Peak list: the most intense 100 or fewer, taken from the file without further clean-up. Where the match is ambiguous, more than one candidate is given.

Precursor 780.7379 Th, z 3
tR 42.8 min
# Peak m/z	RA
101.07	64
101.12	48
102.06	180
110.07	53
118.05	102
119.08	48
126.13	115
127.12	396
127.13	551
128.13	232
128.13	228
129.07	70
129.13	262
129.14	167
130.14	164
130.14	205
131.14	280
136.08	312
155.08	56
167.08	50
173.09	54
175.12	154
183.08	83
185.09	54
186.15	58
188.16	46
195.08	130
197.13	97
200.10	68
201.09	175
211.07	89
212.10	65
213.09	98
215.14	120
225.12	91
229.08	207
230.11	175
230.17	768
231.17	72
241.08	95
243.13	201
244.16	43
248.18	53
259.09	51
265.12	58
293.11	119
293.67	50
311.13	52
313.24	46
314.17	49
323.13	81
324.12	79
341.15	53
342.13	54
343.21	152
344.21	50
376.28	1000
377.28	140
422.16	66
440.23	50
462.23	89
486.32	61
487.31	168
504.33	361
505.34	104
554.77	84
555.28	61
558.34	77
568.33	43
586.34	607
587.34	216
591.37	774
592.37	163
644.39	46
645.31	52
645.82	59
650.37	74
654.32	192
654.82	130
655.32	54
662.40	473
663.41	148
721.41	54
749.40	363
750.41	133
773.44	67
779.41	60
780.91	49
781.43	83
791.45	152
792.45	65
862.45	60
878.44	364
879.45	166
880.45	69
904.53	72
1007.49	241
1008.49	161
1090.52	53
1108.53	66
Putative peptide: (+229.16)-QK(+100.02)YEETQAELEASQK(+229.16)
Chance of being right: 0.90
Lower-ranked matches: none
PTMs: a TMT 6/10/11-plex tag on the N-terminus, succinylation on K2 and a TMT 6/10/11-plex tag on K15 | Molecular formula: C95[13C]8H164N22[15N]2O37 | Monoisotopic mass: 2339.1898 Da | Cleavages seen: 12 of 14 | Source protein: Myosin-4 (Myh4, Q5SX39) | Protein positions: 1462-1476 | Species: Mus musculus
Interpreted peaks:
imm. Q: 101.07
imm. E: 102.06
tag reporter: 126.13
tag reporter: 127.12
tag reporter: 127.13
tag reporter: 128.13
tag reporter: 128.13
tag reporter: 129.13
tag reporter: 129.14
tag reporter: 130.14
tag reporter: 130.14
tag reporter: 131.14
imm. Y: 136.08
int. AE-CO: 173.09
int. AE-H2O: 183.08
int. QA: 200.10
int. AE: 201.09
int. TQ-H2O: 212.10
int. EL-CO: 215.14
int. EL-H2O: 225.12
int. TQ: 230.11
whole tag: 230.17
whole tag M+1: 231.17
int. EE-H2O: 241.08
int. EL: 243.13
y2-NH3^2+: 244.16
int. EE: 259.09
int. YE-CO: 265.12
int. YE: 293.11
b2^2+: 293.67
int. AEL: 314.17
y1: 376.28
y1 M+1: 377.28
int. YEE: 422.16
y2-H2O: 486.32
y2-NH3: 487.31
y2: 504.33
y2 M+1: 505.34
b6^2+: 554.77
b6^2+ M+1: 555.28
a2: 558.34
b2-H2O: 568.33
b2: 586.34
b2 M+1: 587.34
y3: 591.37
y3 M+1: 592.37
y4-H2O: 644.39
b8-H2O^2+: 645.31
b8-H2O^2+ M+1: 645.82
b8^2+: 654.32
b8^2+ M+1: 654.82
b8^2+ M+2: 655.32
y4: 662.40
y4 M+1: 663.41
a3: 721.41
b3: 749.40
b3 M+1: 750.41
y5-H2O: 773.44
y5: 791.45
y5 M+1: 792.45
b4: 878.44
b4 M+1: 879.45
b4 M+2: 880.45
y6: 904.53
b5: 1007.49
b5 M+1: 1008.49
b6-H2O: 1090.52
b6: 1108.53

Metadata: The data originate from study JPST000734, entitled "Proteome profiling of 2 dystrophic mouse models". Species sampled: Mus musculus. Digest: trypsin. The instrument in this experiment was Q Exactive; ions were fragmented by HCD.